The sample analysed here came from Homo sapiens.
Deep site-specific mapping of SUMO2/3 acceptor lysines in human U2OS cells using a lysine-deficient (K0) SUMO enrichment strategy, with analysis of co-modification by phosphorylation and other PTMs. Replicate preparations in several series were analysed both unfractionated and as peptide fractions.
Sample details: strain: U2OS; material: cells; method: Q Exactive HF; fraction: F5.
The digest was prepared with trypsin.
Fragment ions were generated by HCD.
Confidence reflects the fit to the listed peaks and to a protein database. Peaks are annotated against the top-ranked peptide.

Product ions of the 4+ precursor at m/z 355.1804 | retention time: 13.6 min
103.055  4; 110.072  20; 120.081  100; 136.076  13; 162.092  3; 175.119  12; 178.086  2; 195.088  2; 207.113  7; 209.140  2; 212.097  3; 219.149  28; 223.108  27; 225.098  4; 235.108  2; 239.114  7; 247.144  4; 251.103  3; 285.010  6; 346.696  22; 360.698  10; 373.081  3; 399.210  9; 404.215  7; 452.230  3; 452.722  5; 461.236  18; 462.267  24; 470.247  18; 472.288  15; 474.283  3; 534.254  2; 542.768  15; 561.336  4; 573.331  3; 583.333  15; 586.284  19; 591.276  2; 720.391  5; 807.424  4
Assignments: imm(H) (110.072), imm(F) (120.081), imm(Y) (136.076), y1 (175.119), internal FS-CO (207.113), a2 (219.149), internal SY-CO (223.108), internal SH (225.098), internal FS (235.108), b2 (247.144), internal SY (251.103), y6++ (360.698), y3 (399.210), y7++ (404.215), y8-NH3++ (452.722), y8++ (461.236), y4 (470.247), y9-NH3++ (534.254), y9++ (542.768), y5 (583.333), y10++ (586.284), y6 (720.391), y7 (807.424)
ID: VFSYNSHLASHR (firm, 99%)
Theoretical neutral mass: 1416.6898 Da | Matched intensity: 76% | Source protein: Zinc finger protein 415 (ZNF415, Q09FC8) | Protein positions: 468-479 | Species: Homo sapiens | Neutral mass: 1416.692 Da